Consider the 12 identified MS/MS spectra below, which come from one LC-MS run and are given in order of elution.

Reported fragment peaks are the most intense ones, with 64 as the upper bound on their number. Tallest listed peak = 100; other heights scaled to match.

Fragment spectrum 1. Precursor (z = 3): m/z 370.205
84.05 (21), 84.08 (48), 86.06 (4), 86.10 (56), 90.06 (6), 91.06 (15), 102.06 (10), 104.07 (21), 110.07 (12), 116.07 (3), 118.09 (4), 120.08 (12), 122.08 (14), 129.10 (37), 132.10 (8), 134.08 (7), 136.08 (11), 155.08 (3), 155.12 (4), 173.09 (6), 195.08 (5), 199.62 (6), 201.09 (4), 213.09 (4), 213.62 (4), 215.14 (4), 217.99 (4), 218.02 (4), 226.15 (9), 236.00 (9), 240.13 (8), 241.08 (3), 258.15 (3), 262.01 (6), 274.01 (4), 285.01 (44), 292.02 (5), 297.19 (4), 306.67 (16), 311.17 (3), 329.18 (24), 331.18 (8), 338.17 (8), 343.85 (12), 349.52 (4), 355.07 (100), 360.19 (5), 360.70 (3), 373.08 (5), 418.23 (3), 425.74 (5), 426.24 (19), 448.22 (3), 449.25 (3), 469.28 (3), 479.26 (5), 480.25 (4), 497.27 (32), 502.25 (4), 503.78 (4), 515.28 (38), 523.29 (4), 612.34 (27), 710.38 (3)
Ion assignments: 84.05 (imm(E-H2O)) | 84.08 (imm(K-NH3)) | 90.06 (y1) | 102.06 (imm(E)) | 201.09 (y2-H2O) | 213.62 (b4^2+) | 240.13 (b2-H2O) | 258.15 (b2) | 297.19 (internal-PKA) | 306.67 (y6^2+) | 311.17 (b3-H2O) | 329.18 (b3) | 418.23 (y4) | 426.24 (b4) | 469.28 (a5) | 479.26 (b5-H2O) | 480.25 (b5-NH3) | 497.27 (b5) | 515.28 (y5) | 523.29 (internal-PPKAE) | 612.34 (y6)
Match: KEAPAPPKAEA 99%
Observed mass: 1107.593 Da | Stretches of unproven order: K1-E2, K8-E10

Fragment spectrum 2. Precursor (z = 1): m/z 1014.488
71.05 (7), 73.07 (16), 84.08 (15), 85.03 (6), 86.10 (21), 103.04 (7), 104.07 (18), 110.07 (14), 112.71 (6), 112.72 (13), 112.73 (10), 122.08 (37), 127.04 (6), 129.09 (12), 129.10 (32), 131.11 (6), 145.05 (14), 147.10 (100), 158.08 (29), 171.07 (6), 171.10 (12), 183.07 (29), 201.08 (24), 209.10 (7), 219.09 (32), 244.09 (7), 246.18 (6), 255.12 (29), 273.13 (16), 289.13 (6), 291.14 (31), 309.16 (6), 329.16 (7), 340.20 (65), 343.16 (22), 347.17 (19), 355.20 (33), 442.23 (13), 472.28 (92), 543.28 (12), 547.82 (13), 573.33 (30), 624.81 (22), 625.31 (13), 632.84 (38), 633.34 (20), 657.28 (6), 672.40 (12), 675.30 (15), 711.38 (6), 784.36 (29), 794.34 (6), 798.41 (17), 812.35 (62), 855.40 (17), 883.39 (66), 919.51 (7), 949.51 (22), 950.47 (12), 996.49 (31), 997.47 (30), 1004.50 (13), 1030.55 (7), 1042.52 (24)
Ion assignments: 86.10 (imm(L/I)) | 110.07 (imm(H)) | 340.20 (y3) | 657.28 (b7-H2O) | 675.30 (b7) | 711.38 (y7) | 784.36 (a8) | 794.34 (b8-H2O) | 798.41 (y8) | 812.35 (b8) | 855.40 (a9) | 883.39 (b9) | 996.49 (precursor-H2O) | 997.47 (precursor-NH3)
Match: SESGSNLHAL 99%
Observed mass: 1013.481 Da | Stretches of unproven order: S1-E2, G4-L7

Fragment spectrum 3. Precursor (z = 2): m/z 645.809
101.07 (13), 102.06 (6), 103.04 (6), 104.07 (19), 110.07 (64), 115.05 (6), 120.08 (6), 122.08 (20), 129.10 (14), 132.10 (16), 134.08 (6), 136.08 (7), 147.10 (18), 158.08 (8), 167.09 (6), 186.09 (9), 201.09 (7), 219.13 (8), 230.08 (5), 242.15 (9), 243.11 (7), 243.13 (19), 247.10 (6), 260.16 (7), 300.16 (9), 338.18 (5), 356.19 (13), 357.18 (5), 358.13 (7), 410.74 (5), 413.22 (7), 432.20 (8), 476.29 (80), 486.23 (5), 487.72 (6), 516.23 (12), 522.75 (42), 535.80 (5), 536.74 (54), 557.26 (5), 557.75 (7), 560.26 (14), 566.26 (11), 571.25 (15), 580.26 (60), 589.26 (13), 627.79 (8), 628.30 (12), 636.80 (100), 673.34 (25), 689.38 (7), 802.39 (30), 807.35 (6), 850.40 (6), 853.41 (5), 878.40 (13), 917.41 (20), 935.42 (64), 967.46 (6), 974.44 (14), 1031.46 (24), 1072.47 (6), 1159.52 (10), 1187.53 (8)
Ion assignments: 102.06 (imm(E)) | 110.07 (imm(H)) | 120.08 (imm(F)) | 132.10 (y1) | 201.09 (internal-EA) | 219.13 (y2) | 338.18 (y3-H2O) | 356.19 (y3) | 413.22 (y4) | 486.23 (b4) | 536.74 (b10^2+) | 571.25 (b11-H2O^2+) | 580.26 (b11^2+) | 636.80 (precursor-H2O^2+) | 807.35 (b7) | 850.40 (a8) | 878.40 (b8) | 917.41 (b9-H2O) | 935.42 (b9) | 1072.47 (b10) | 1159.52 (b11)
Match: REAEFSSAGHSL 98%
Observed mass: 1289.603 Da | Stretches of unproven order: R1-E4, F5-S7
Apparently also in the isolation window: RQM(ox)QLEDGGQL, charge 2, m/z 645.81; its peaks: 260.16 (y2) | 432.20 (b3) | 560.26 (b4) | 673.34 (b5) | 802.39 (b6) | 974.44 (b8) | 1031.46 (b9)

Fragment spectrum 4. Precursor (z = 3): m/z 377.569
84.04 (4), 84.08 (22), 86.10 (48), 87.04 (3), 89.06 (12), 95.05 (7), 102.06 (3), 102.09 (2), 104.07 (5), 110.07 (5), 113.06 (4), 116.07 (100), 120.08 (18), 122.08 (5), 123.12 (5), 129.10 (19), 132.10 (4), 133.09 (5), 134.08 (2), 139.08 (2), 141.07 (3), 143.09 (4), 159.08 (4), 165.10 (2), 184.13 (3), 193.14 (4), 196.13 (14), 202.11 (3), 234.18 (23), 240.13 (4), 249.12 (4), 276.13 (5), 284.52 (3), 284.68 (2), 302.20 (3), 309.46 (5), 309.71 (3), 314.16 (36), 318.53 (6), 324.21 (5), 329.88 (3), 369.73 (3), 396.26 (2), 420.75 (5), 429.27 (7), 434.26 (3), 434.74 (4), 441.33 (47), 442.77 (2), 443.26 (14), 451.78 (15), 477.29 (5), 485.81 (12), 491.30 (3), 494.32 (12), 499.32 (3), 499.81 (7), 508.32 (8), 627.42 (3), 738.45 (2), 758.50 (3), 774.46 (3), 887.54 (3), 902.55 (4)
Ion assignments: 84.04 (imm(E-H2O)) | 84.08 (imm(K-NH3)) | 86.10 (imm(L/I)) | 102.06 (imm(E)) | 116.07 (y1) | 120.08 (imm(F)) | 240.13 (b2-H2O) | 442.77 (b7-H2O^2+) | 443.26 (b7-NH3^2+) | 451.78 (b7^2+) | 499.32 (b8-H2O^2+) | 499.81 (b8-NH3^2+) | 508.32 (b8^2+) | 627.42 (b5) | 902.55 (b7)
Match: KEKKIFQIP 90%
Observed mass: 1129.685 Da | Stretches of unproven order: K1-I5, F6-Q7

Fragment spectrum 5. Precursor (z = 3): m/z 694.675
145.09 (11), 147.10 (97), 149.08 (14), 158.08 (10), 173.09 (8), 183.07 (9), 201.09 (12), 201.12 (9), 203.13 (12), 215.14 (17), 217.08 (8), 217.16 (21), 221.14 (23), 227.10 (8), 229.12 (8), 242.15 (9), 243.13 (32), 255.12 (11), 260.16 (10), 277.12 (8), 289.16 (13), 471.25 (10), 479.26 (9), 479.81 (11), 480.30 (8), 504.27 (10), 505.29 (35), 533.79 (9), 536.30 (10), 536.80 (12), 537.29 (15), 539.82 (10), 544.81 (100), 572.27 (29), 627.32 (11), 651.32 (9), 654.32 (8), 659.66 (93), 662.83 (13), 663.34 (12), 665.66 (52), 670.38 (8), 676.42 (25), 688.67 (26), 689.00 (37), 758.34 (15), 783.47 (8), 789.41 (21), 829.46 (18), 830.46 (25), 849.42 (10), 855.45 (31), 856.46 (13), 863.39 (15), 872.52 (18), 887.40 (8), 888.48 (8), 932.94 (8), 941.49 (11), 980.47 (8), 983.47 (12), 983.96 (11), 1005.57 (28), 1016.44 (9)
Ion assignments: 201.12 (b2) | 533.79 (b8^2+) | 654.32 (b10-NH3^2+) | 662.83 (b10^2+) | 688.67 (precursor-H2O^3+) | 689.00 (precursor-NH3^3+) | 758.34 (y6) | 849.42 (b13-NH3^2+) | 863.39 (y13^2+) | 887.40 (y7) | 932.94 (y14-NH3^2+) | 980.47 (b15-NH3^2+) | 983.47 (y15-NH3^2+) | 1016.44 (y8)
Match: VTRYIYNREEYARFDS 90%
Observed mass: 2081.003 Da | Stretches of unproven order: V1-T2, Y4-R8, Y11-S16

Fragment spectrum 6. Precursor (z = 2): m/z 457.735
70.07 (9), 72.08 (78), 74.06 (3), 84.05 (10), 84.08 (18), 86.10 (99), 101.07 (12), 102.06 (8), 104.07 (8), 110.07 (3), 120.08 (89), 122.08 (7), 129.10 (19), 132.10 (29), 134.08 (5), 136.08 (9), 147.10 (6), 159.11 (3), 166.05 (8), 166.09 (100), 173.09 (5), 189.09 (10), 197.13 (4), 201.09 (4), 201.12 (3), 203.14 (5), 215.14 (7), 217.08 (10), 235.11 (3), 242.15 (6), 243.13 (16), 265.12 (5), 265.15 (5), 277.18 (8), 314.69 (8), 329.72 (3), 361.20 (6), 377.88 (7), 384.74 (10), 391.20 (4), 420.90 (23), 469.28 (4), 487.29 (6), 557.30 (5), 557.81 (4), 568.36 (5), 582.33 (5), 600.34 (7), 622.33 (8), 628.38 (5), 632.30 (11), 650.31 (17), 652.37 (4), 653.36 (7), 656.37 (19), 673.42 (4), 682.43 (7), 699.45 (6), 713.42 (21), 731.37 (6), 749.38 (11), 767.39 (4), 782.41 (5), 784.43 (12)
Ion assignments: 72.08 (imm(V)) | 74.06 (imm(T)) | 84.08 (imm(K-NH3)) | 120.08 (imm(F)) | 166.09 (y1) | 235.11 (a2) | 265.15 (y2) | 391.20 (b3) | 632.30 (b6-H2O) | 650.31 (b6) | 652.37 (y6) | 731.37 (b7-H2O) | 749.38 (b7) | 767.39 (y7)
Match: FDKTASVF 90% or FDAKTSVF 5%
Another sequence also explains some of the peaks.
Observed mass: 913.455 Da | Stretches of unproven order: T4-S6

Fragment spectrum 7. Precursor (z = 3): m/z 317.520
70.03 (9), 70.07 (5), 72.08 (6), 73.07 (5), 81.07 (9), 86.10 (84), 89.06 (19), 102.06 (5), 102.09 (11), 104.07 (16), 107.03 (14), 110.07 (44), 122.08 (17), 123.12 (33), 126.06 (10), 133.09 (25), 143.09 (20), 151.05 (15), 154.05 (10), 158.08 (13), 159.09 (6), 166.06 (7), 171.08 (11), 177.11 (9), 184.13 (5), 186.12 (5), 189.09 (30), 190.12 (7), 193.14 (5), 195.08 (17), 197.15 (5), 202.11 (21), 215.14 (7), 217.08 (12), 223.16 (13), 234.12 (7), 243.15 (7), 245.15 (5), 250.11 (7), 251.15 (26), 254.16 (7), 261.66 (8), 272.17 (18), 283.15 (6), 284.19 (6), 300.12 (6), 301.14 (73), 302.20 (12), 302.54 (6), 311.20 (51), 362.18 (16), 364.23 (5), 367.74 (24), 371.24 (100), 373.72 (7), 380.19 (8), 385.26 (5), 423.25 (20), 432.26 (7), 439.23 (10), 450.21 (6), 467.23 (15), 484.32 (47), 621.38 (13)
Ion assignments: 70.07 (imm(P)) | 72.08 (imm(V)) | 86.10 (imm(L/I)) | 102.06 (imm(E)) | 110.07 (imm(H)) | 186.12 (y3^2+) | 189.09 (a2) | 217.08 (b2) | 223.16 (internal-LH-CO) | 251.15 (internal-LH) | 254.16 (internal-PR) | 311.20 (y5^2+) | 362.18 (internal-ELH-H2O) | 364.23 (internal-LHL) | 367.74 (y6^2+) | 371.24 (y3) | 380.19 (internal-ELH) | 423.25 (y7-H2O^2+) | 432.26 (y7^2+) | 439.23 (a4) | 467.23 (b4) | 484.32 (y4) | 621.38 (y5)
Match: SELHLPRV 85% or SELHIPRV 15%
These differ only by I and L, which have the same mass.
Observed mass: 949.538 Da | Stretches of unproven order: P6-V8

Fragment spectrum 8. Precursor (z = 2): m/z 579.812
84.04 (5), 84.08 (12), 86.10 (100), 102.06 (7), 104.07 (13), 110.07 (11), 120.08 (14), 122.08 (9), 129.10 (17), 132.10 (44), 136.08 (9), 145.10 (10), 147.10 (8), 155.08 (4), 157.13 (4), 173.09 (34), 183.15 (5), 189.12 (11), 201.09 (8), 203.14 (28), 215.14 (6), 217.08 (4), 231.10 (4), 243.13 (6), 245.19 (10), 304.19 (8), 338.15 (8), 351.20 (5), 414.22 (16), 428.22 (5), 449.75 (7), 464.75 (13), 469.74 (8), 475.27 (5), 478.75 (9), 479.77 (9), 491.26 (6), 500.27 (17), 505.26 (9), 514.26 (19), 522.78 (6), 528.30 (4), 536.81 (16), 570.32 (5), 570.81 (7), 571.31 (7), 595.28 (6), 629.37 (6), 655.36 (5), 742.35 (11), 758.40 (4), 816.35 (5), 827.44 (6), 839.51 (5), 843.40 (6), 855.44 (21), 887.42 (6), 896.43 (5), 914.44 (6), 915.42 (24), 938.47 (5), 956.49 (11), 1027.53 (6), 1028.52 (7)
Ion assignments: 84.04 (imm(E-H2O)) | 84.08 (imm(K-NH3)) | 86.10 (imm(L/I)) | 102.06 (imm(E)) | 110.07 (imm(H)) | 120.08 (imm(F)) | 132.10 (y1) | 173.09 (a2) | 201.09 (b2) | 203.14 (y2) | 215.14 (internal-IT) | 304.19 (y3) | 338.15 (b3) | 428.22 (b7^2+) | 469.74 (b8-H2O^2+) | 478.75 (b8^2+) | 479.77 (y8^2+) | 505.26 (b9-H2O^2+) | 514.26 (b9^2+) | 570.81 (precursor-H2O^2+) | 595.28 (b5) | 742.35 (b6) | 827.44 (a7) | 855.44 (b7) | 938.47 (b8-H2O) | 956.49 (b8) | 1027.53 (b9)
Match: AEHKEFITAL 99%
Observed mass: 1157.609 Da | Stretches of unproven order: A1-E2, K4-E5

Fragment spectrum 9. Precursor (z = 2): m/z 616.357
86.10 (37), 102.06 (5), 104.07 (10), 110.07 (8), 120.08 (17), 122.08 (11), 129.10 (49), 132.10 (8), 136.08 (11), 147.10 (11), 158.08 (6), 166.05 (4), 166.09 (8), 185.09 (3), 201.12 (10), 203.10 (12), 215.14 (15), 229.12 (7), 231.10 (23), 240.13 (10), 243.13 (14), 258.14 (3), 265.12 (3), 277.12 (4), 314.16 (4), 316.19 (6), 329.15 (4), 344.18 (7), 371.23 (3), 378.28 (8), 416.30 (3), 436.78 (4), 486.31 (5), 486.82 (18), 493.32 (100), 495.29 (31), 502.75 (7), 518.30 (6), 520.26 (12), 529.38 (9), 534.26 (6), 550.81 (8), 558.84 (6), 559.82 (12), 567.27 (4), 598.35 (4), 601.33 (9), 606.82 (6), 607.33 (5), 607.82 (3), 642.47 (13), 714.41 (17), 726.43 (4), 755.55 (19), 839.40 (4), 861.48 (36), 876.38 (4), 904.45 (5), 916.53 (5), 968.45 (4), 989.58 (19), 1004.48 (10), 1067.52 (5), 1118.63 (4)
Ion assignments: 86.10 (imm(L/I)) | 102.06 (imm(E)) | 120.08 (imm(F)) | 132.10 (y1) | 201.12 (y2-H2O) | 215.14 (a2) | 243.13 (b2) | 316.19 (y3) | 371.23 (b3) | 495.29 (y8^2+) | 518.30 (b4) | 550.81 (b9^2+) | 559.82 (y9^2+) | 601.33 (y5) | 714.41 (y6) | 861.48 (y7) | 916.53 (b7) | 989.58 (y8) | 1118.63 (y9)
Match: IEKFIREPSL 99%
Observed mass: 1230.699 Da | Stretches of unproven order: R6-E7, P8-S9

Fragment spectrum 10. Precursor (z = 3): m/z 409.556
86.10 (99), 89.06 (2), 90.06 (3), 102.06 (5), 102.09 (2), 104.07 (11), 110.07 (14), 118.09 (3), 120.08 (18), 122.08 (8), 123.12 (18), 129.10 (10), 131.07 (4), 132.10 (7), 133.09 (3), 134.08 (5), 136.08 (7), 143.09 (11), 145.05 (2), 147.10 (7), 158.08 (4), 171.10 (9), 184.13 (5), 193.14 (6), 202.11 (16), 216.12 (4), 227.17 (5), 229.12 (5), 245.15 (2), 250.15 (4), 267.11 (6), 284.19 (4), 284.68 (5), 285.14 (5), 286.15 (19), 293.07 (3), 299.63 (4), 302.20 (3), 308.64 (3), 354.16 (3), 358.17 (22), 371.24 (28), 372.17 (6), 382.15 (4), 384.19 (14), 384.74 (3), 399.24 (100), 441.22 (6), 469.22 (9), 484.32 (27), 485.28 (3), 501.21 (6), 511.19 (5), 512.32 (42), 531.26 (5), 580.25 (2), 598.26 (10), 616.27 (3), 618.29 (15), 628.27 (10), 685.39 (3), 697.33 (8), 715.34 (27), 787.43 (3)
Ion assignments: 86.10 (imm(L/I)) | 102.06 (imm(E)) | 110.07 (imm(H)) | 118.09 (y1) | 120.08 (imm(F)) | 229.12 (y2-H2O) | 267.11 (internal-HE) | 285.14 (internal-FH) | 286.15 (b2) | 354.16 (internal-SFH-H2O) | 358.17 (y6^2+) | 371.24 (a3) | 372.17 (internal-SFH) | 384.19 (y3) | 399.24 (b3) | 469.22 (internal-PSFH) | 484.32 (a4) | 501.21 (internal-SFHE) | 512.32 (b4) | 531.26 (y4) | 598.26 (internal-PSFHE) | 618.29 (y5) | 697.33 (y6-H2O) | 715.34 (y6)
Match: RELLPSFHEV 99%
Observed mass: 1225.646 Da | Stretches of unproven order: R1-E2, H8-E9

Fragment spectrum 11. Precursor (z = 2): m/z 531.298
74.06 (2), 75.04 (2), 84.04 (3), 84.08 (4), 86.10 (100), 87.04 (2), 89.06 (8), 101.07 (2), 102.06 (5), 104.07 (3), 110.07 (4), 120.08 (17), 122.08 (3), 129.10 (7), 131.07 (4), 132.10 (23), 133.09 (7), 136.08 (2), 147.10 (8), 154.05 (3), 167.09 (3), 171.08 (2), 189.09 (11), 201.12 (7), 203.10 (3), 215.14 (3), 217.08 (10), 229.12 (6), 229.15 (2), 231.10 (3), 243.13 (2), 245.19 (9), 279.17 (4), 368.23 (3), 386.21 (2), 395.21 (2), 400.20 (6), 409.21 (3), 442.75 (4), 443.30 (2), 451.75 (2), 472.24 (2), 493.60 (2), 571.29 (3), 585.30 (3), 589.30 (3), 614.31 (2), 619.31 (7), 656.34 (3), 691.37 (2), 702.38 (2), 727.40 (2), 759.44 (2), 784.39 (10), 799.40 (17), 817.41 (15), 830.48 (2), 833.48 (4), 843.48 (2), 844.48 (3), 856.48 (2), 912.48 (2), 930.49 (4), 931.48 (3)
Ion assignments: 74.06 (imm(T)) | 84.04 (imm(E-H2O)) | 84.08 (imm(K-NH3)) | 86.10 (imm(L/I)) | 102.06 (imm(E)) | 120.08 (imm(F)) | 132.10 (y1) | 201.12 (a2) | 215.14 (internal-TI) | 229.12 (b2) | 245.19 (y2) | 400.20 (b7-H2O^2+) | 409.21 (b7^2+) | 472.24 (b4) | 619.31 (b5) | 799.40 (b7-H2O) | 817.41 (b7) | 833.48 (y7) | 912.48 (b8-H2O) | 930.49 (b8)
Match: VEKDFPTIL 99%
Observed mass: 1060.581 Da | Stretches of unproven order: V1-E2, K3-D4, P6-T7

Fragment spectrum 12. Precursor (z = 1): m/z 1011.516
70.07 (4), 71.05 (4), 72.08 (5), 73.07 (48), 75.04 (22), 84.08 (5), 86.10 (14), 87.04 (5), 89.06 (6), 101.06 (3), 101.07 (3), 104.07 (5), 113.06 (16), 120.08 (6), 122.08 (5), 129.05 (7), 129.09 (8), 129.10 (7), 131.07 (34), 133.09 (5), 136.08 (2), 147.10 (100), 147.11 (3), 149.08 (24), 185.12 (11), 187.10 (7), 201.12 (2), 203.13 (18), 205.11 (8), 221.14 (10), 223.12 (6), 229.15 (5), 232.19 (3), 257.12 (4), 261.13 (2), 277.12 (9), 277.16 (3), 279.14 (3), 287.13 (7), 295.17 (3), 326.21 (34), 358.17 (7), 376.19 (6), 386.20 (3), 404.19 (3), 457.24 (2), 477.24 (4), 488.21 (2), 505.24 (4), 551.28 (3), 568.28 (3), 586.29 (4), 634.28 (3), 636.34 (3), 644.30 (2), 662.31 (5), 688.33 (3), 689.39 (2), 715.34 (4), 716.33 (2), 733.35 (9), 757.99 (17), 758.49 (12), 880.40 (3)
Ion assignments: 72.08 (imm(V)) | 86.10 (imm(L/I)) | 101.07 (imm(Q)) | 120.08 (imm(F)) | 277.12 (b2) | 376.19 (b3) | 477.24 (b4) | 636.34 (y6) | 644.30 (b6-H2O) | 662.31 (b6) | 715.34 (b7-H2O) | 716.33 (b7-NH3) | 733.35 (b7) | 880.40 (b8)
Match: FEVTGQAFL 90%
Observed mass: 1010.509 Da | Stretches of unproven order: F1-E2, G5-Q6

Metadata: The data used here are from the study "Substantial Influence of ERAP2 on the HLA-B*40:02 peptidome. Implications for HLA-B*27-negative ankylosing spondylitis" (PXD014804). The sample analysed here came from Homo sapiens. Enzyme field: none; sample not digested. Note that the data were acquired on Q Exactive with HCD fragmentation.